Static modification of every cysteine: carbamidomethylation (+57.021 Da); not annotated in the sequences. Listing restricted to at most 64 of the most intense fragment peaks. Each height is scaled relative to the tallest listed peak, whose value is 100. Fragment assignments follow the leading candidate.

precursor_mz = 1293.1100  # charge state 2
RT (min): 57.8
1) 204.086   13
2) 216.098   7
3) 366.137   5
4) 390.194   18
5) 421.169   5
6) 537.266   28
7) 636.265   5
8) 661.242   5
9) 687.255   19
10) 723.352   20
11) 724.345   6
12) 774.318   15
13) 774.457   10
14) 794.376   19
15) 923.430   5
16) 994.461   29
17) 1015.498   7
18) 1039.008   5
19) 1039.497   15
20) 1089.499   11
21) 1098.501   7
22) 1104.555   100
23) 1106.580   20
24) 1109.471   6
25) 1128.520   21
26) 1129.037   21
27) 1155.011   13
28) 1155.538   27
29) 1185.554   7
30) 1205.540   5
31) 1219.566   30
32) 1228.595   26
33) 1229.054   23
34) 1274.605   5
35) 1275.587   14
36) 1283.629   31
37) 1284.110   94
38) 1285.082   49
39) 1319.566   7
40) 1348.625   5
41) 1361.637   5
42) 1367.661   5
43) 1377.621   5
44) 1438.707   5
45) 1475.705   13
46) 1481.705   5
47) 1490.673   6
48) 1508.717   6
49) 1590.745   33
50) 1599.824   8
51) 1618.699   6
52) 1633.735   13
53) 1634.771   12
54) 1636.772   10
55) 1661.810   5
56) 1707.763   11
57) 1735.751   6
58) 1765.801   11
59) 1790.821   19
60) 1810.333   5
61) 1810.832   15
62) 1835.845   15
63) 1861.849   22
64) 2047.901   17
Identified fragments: y3 +NEK 390.194 | y4 +F 537.266 | y5 +W 723.352 | y6 +A 794.376 | y7 +E 923.430 | y8 +A 994.461 | y9 +D 1109.471 | y15 1835.845 | y17++ +QL 1039.008 | b2 +SQ 216.098 | b5 +YEQ 636.265 | b12 1475.705 | b13 +D 1590.745 | b14 +A 1661.810 | b15 +E 1790.821 | b16 +A 1861.849 | b19++ +WFN 1155.011 | b20++ +E 1219.566 | y12-NH3 1490.673 | b18-NH3++ 1089.499 | precursor-NH3++ 1284.110 | int. QYE 421.169
ID: SQYEQLAEQNRKDAEAWFNEK via the M+1 peak
Certainty: moderate, 65%
Not ruled out: SQYEQLAEQN[+0.9840]RKDAEAWFNEK (very low, 20%)
Either deamidation, or the instrument picked a heavier isotope.
From protein: Keratin, type I cytoskeletal 10 (KRT10, P13645)
Location: 323-343
Protein's organism: Homo sapiens
Observed mass: 2584.205 Da (M+1 peak)

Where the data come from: Sample species: Homo sapiens. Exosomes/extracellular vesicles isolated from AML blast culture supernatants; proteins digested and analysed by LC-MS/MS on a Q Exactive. The sample: material: exosomes (extracellular vesicles) from AML blasts; clinical group: acute myeloid leukemia; method: LC-MS/MS, Q Exactive. The protease here was trypsin. Ion dissociation was performed by HCD.